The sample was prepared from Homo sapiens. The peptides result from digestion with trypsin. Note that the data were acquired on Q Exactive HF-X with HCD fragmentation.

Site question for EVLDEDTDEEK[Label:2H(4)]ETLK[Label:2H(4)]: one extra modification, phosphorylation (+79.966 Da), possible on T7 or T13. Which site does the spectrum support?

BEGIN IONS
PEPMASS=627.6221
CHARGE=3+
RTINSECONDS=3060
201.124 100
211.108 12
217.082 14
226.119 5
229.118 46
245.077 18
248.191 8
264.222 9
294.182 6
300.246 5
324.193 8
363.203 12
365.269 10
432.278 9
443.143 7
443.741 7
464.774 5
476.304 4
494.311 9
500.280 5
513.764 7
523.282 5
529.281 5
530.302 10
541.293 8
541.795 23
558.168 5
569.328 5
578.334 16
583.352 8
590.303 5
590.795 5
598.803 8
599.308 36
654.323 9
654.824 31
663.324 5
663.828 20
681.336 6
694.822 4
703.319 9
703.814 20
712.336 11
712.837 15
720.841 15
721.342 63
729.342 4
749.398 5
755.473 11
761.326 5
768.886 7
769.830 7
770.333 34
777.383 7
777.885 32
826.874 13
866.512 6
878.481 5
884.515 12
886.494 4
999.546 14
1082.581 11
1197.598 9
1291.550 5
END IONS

Site assignment: T7 (EVLDEDT[Phospho]DEEK[Label:2H(4)]ETLK[Label:2H(4)]). The evidence from y6 at 755.473, y7 at 884.515 and y8 at 999.546 fits T7 and not T13.

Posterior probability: 99%
Interpreted peaks: a2 = 201.12; y12-H3PO4 2+ = 721.34; b2 = 229.12; y10-H3PO4 2+ = 599.31; y12 2+ = 770.33; y13-H3PO4 2+ = 777.89; y9-H3PO4 2+ = 541.80; y11-H2O 2+ = 703.81; y11-H3PO4 2+ = 663.83; int(DE) = 245.08; int(DE-CO) = 217.08; y8 = 999.55; y13 2+ = 826.87; b2-H2O = 211.11; y7 = 884.52; y6 = 755.47; y9-H3PO4 = 1082.58; y3 = 365.27; y4 = 494.31; y2 = 264.22; y10-H3PO4 = 1197.60; b3-H2O = 324.19; y7-H2O = 866.51; y12-H2O 2+ = 761.33; y8 2+ = 500.28; y4-H2O = 476.30